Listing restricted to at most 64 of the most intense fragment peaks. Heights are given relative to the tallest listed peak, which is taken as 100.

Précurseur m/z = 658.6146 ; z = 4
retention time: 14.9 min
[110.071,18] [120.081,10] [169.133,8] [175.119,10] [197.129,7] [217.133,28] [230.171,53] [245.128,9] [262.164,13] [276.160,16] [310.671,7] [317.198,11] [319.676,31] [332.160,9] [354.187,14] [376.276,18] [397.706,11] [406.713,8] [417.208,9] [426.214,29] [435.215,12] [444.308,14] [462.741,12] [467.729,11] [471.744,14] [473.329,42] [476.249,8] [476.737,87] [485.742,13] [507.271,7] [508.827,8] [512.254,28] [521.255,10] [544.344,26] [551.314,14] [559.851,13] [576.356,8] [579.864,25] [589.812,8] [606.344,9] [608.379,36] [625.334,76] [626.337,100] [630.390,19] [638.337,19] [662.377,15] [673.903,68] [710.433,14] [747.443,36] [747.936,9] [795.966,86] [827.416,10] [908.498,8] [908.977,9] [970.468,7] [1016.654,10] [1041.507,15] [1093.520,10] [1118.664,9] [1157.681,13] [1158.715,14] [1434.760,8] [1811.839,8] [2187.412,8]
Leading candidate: (tmt)-SPHSSSGTAPFSTAAEGK(tmt)PK(tmt)
ID confidence: 0.99
Elemental formula: C107[13C]12H190N27[15N]3O36
Theoretical neutral mass: 2630.4273 Da
Precursor error: +0.8 ppm
Bond coverage: 16 of 19
Protein: Coiled-coil-helix-coiled-coil-helix domain containing 6 (CHCHD6, A0A8V1AFP9)
Neutral mass: 2630.429 Da
Peak assignments: y1 = 376.276 | y2 = 473.329 | y4++ = 444.308 | y5 = 1016.654 | y5++ = 508.827 | y6++ = 544.344 | y7 = 1158.715 | y7++ = 579.864 | y8++ = 630.390 | y9++ = 673.903 | y10++ = 747.443 | y11++ = 795.966 | b1 = 317.198 | b3 = 551.314 | b3++ = 276.160 | b4 = 638.337 | b4++ = 319.676 | b6++ = 406.713 | b7++ = 435.215 | b8 = 970.468 | b8++ = 485.742 | b9 = 1041.507 | b9++ = 521.255 | b4-H2O++ = 310.671 | b5-H2O++ = 354.187 | b6-H2O++ = 397.706 | b7-H2O++ = 426.214 | b8-H2O++ = 476.737 | b9-H2O++ = 512.254 | internal PF-CO = 217.133 | internal PF = 245.128 | internal PFS = 332.160 | H immonium = 110.071 | F immonium = 120.081 | cleaved tag = 230.171

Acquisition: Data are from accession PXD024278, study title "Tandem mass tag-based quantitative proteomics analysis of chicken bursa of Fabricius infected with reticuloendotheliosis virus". Sample species: Gallus gallus. The sample: strain: specific-pathogen-free chicken; material: bursa of Fabricius; fraction: 8. Cleavage enzyme: trypsin. MS2 spectra: HCD, acquired on Q Exactive Plus.